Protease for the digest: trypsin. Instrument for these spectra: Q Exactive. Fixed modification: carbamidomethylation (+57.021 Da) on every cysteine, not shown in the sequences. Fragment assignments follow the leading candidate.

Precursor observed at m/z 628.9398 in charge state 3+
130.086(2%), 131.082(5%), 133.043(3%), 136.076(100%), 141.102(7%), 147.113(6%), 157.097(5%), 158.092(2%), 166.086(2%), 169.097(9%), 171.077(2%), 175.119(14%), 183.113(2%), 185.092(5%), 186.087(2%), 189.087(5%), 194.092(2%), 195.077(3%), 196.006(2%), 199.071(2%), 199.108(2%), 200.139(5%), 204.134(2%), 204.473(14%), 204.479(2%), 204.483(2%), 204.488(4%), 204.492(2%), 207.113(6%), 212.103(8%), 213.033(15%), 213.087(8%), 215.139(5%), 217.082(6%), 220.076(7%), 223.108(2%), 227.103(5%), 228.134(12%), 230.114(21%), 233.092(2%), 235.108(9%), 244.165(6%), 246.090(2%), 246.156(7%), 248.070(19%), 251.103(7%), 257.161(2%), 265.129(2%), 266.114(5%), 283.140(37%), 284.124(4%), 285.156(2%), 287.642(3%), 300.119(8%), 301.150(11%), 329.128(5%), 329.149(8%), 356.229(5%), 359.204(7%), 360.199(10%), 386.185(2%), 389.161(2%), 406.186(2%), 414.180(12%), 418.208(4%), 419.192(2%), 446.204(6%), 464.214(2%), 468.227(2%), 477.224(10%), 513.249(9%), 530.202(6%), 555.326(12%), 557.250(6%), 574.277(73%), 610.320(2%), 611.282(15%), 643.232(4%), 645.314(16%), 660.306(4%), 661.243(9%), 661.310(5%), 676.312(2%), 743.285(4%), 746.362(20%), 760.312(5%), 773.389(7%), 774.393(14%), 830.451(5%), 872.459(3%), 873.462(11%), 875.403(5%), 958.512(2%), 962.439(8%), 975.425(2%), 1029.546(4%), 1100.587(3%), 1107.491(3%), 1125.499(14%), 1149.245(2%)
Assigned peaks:
133.043,imm. C(cam)
136.076,imm. Y
141.102,internal-PA-CO
158.092,y1-NH3+
169.097,internal-PA
175.119,y1+
186.087,internal-AN
189.087,internal-SE-CO
199.071,internal-SE-H2O
217.082,internal-SE
220.076,a2+
223.108,internal-YS-CO
233.092,internal-YS-H2O
246.090,internal-NM
246.156,y2+
248.070,b2+
251.103,internal-YS
283.140,internal-PAN
287.642,y5++
329.128,internal-CPA
389.161,y3-NH3+
406.186,y3+
414.180,internal-PANM
477.224,y4+
513.249,internal-PANMV
530.202,b5+
557.250,y5-NH3+
574.277,y5+
643.232,b6-H2O+
645.314,y6+
661.243,b6+
676.312,internal-PANMVY
743.285,b7-NH3+
746.362,y7+
760.312,b7+
875.403,y8+
962.439,y9+
1107.491,y10-H2O+
1125.499,y10+
Putative IDs:
1) SCPANMVYSETAPACAR	0.99
Theoretical neutral mass: 1883.7964 Da | Bond coverage: 13 of 16 | Precursor neutral mass: 1883.798 Da | Order not fixed by the main ion series: S1-C2, P3-N5